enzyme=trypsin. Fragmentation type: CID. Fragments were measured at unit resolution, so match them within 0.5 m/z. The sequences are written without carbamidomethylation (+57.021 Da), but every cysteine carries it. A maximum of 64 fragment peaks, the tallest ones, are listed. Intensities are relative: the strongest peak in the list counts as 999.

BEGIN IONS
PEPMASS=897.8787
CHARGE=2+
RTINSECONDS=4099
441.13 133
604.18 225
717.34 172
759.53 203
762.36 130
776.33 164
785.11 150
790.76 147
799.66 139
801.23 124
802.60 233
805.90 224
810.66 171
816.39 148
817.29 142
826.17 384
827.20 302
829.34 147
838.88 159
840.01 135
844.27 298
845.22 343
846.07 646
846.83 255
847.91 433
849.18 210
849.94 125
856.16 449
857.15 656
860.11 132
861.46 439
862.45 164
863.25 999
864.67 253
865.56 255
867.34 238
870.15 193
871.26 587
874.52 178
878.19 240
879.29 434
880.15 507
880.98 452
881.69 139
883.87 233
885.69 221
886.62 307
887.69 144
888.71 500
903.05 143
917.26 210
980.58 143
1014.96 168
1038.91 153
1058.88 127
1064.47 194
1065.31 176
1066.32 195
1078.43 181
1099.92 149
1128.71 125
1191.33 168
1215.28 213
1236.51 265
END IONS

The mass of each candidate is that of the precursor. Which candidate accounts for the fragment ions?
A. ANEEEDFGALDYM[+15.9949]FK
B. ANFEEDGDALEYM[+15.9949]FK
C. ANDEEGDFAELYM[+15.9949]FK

C, that is, ANDEEGDFAELYM[+15.9949]FK. In terms of matched b and y ions, the counts are 5 for A, 7 for B and 11 for C.

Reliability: 99%
Labelled peaks:
441.13,y3
604.18,y4
717.34,y5
917.26,y7
1064.47,y8
1236.51,y10
878.19,b8
1078.43,b10
1191.33,b11
829.34,y6-NH3
888.71,parent-H2O^2+